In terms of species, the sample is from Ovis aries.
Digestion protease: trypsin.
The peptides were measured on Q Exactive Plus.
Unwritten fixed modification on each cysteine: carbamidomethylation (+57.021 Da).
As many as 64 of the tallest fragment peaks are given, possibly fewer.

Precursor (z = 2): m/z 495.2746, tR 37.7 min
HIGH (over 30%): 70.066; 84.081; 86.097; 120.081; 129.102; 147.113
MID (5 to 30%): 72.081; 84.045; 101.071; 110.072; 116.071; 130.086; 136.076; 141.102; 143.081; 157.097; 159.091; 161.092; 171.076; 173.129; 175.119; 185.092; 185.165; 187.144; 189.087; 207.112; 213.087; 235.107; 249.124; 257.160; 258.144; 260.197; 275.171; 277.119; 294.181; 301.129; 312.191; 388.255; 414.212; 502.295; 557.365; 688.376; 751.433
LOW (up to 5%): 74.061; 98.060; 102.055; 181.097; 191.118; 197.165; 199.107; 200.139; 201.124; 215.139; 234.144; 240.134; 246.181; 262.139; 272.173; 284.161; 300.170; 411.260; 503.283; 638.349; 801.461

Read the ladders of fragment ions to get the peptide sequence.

At charge 2+, a precursor m/z of 495.2746 gives a neutral mass of 988.535 Da.

y fragments, read from the C-terminus, starting with one water and one proton (19.018):
y1 147.113: +128.095 = K
y2 275.171: +128.058 = Q
y3 388.255: +113.084 = L/I
y4 502.295: +114.040 = N
y5 688.376: +186.081 = W
y6 801.461: +113.085 = L/I
Last y ion to MH+: 188.08 = possibly G + M, or S + T

That gives {188.08}LWNLQK; these steps do not settle the rest. L = Leu or Ile.

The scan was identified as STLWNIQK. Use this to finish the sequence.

The gap of 188.08 is ST, calculated 188.080.
Whole peptide: calculated 988.534 Da, measured 988.535.

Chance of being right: 0.99
Peak annotations:
147.113: y1
275.171: y2
388.255: y3
502.295: y4
688.376: y5
801.461: y6
189.087: b2
129.102: y1-18
130.086: y1-17
257.160: y2-18
258.144: y2-17
171.076: b2-18
284.161: b3-18
161.092: a2
414.212: int. LWN
74.061: immonium T
84.045: immonium Q-17
84.081: immonium K-17
86.097: immonium L/I
101.071: immonium Q
159.091: immonium W